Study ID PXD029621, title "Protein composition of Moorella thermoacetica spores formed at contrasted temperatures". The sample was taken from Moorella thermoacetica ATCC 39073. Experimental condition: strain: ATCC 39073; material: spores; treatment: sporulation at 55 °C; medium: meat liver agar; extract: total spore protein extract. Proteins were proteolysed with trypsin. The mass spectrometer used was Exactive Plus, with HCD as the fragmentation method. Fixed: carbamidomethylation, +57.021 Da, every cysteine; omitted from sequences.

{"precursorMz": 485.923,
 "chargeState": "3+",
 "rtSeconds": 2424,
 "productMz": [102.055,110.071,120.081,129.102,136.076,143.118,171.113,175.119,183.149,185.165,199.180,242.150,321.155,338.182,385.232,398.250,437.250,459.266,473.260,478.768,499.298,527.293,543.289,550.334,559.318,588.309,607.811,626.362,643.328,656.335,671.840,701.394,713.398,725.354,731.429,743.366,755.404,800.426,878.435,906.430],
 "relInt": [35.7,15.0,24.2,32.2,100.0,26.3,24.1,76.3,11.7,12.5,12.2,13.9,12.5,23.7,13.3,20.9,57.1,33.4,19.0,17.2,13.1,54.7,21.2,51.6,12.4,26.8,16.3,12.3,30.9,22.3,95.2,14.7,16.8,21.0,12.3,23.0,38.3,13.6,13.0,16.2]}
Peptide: LGAEESYIVYRR
Reliability: 99%
PTMs: none
Monoisotopic mass: 1454.7518 Da
Backbone bonds with an ion: 6 of 11
Stretches of unproven order: S6-R11
Ion assignments: 102.055 = E immonium, 136.076 = Y immonium, 143.118 = a2, 171.113 = b2, 175.119 = y1, 242.150 = b3, 478.768 = y7²⁺, 543.289 = y8²⁺, 607.811 = y9²⁺, 643.328 = y10²⁺, 671.840 = y11²⁺